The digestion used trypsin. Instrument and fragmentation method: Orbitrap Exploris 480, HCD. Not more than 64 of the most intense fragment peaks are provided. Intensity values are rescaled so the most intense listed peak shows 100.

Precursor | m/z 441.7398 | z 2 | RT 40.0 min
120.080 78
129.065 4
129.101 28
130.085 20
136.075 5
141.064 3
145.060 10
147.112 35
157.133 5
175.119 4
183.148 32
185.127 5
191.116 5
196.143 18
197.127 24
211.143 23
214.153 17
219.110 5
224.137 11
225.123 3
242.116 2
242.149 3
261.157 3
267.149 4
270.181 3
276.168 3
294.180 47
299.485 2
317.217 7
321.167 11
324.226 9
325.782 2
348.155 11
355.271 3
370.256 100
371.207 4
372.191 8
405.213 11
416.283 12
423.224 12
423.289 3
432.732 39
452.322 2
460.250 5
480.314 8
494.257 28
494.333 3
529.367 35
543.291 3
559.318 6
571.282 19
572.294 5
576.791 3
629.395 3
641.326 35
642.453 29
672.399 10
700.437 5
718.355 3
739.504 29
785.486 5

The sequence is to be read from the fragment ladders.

The precursor sits at m/z 441.7398 with charge 2+, so the neutral mass is 881.465 Da.

y ladder, starting at 19.018 for water plus a proton, read from the C-terminus:
y1 147.112: +128.094 = K
y2 294.180: +147.068 = F
y3 423.224: +129.044 = E
y4 494.257: +71.033 = A
y5 641.326: +147.069 = F
MH+ exceeds the last y ion by 241.15, corresponding to perhaps L/I + Q (order unknown)

b ladder from the N-terminus, baseline proton = 1.007:
b2 242.149: +241.142 = perhaps L/I + Q (order unknown)
b4 460.250: +218.101 = perhaps A + F (order unknown)
End of the b ladder to MH+ - H2O: 404.21 = unidentified residues

Sequence with mass gaps: [gap 241.142]FAEFK.

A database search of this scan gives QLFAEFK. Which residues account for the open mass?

241.142 Da is QL, whose residues add up to 241.143.
Peptide mass: 881.465 Da (calculated).

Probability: 98%
Matched peaks: 147.112 = y1, 294.180 = y2, 423.224 = y3, 494.257 = y4, 641.326 = y5, 321.167 = y5++, 242.149 = b2, 460.250 = b4, 129.101 = y1-H2O, 130.085 = y1-NH3, 276.168 = y2-H2O, 405.213 = y3-H2O, 224.137 = b2-H2O, 225.123 = b2-NH3, 371.207 = b3-H2O, 372.191 = b3-NH3, 571.282 = b5-H2O, 718.355 = b6-H2O, 214.153 = a2, 432.732 = prec-H2O++, 191.116 = internal FA-CO, 219.110 = internal FA, 261.157 = internal LF, 348.155 = internal FAE, 120.080 = imm F